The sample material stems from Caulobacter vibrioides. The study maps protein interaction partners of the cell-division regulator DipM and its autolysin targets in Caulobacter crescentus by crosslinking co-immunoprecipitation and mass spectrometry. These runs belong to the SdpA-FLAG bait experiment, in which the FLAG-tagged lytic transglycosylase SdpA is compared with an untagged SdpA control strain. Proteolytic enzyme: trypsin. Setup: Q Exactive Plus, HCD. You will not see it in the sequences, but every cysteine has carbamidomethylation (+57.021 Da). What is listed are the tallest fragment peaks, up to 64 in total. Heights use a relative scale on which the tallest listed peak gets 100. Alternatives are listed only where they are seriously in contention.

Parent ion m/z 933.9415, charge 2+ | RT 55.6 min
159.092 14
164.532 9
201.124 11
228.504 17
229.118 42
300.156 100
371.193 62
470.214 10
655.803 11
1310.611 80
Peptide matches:
1) DLAAWPGVNSASVEHQW, good
Chemical formula: C84H119N23O26
Error: -0.6 ppm
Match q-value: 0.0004
Protein: Uncharacterized protein (CCNA_01093, A0A0H3C754)
Organism: Caulobacter vibrioides
Neutral mass: 1865.868 Da
Specificity: one end was not made by the enzyme
Order not shown by the fragments: D1-L2, P6-E14, H15-W17
Marked peaks: [(470.214, "y3"), (1310.611, "y12"), (655.803, "y12^2+"), (229.118, "b2"), (300.156, "b3"), (371.193, "b4"), (201.124, "a2"), (159.092, "imm(W)")]